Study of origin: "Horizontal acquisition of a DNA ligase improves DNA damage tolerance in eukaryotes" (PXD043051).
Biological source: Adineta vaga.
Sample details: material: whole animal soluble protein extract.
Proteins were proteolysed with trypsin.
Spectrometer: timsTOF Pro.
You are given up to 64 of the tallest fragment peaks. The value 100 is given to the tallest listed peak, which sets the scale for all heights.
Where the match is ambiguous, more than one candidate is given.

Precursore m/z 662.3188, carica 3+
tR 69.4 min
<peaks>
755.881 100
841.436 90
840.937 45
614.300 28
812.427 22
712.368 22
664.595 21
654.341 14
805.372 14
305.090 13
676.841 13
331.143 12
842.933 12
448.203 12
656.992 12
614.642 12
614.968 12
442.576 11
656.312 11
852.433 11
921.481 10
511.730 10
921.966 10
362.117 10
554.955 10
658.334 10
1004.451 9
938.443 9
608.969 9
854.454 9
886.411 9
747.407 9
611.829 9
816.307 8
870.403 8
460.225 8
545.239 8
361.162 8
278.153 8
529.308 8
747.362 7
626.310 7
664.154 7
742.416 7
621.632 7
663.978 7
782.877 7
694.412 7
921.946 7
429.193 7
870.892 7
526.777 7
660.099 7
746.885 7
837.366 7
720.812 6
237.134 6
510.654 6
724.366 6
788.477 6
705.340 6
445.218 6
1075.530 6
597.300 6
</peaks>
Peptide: SGC[+57.0215]GISAMAVMRPEFIMK
Chance of being right: 0.90
Lower-ranked matches: none close
Mods: carbamidomethylation on C3 | Chemical formula: C84H141N23O24S4 | Intensity explained: 46% | Bonds covered: 7 of 17 | Observed mass: 1983.935 Da | Order taken from the database: S1-G2, M8-I16, M17-K18
Assignments: y2 (278.15); b3 (305.09); internal C[+57.0215]GI (331.14); b4 (362.12); y16+++ (614.30); precursor-H2O+++ (656.31); y11++ (676.84); y12++ (712.37); y13-H2O++ (746.89); y13++ (755.88); y14++ (812.43); y15++ (840.94); y15++ isotope (841.44)